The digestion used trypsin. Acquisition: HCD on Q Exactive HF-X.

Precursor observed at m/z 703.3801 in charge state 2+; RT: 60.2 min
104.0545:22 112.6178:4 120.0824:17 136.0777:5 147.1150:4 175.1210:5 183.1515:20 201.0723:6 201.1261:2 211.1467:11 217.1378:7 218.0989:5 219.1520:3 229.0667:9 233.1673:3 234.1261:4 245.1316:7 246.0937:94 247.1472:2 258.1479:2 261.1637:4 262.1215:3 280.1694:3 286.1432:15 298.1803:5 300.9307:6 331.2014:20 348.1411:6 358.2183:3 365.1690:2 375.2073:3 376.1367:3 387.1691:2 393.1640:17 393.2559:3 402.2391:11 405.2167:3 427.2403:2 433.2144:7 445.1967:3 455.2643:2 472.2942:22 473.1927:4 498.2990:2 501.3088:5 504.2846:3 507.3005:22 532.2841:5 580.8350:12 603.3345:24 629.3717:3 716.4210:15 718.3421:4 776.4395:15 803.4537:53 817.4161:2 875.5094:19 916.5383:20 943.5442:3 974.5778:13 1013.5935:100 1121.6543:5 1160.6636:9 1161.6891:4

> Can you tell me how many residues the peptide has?
Length: 12 residues.

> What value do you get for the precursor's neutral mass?
Multiplying (m/z − 1.00728) by 2 gives a neutral mass of 1404.746 Da.

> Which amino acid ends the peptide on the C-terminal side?
That is arginine (R).

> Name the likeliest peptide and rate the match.
MNFPISIMPTVR
Estimated probability: 0.99
Runners-up: none close

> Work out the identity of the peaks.
M immonium 104.0545 | F immonium 120.0824 | y_1 175.1210 | internal PI-CO 183.1515 | internal IS 201.1261 | internal PI 211.1467 | internal FP-CO 217.1378 | a_2 218.0989 | b_2-NH3 229.0667 | internal NF-CO 234.1261 | internal FP 245.1316 | b_2 246.0937 | internal NF 262.1215 | internal PIS-H2O 280.1694 | internal PIS 298.1803 | internal FPI 358.2183 | a_3 365.1690 | b_3-NH3 376.1367 | b_3 393.1640 | y_4-NH3 455.2643 | y_4 472.2942 | b_4-NH3 473.1927 | y_9-H2O++ 498.2990 | y_9++ 507.3005 | y_10++ 580.8350 | y_5 603.3345 | y_6 716.4210 | y_7 803.4537 | y_8 916.5383 | y_9 1013.5935 | y_10 1160.6636
Likely also present: GDLFVVFQVAPSK/2 at m/z 703.90, with y_1 147.1150 | b_3 286.1432 | y_3 331.2014 | y_4 402.2391 | b_4 433.2144 | y_5 501.3088 | b_5 532.2841 | y_6 629.3717 | y_7 776.4395 | y_8 875.5094 | y_9 974.5778 | y_10 1121.6543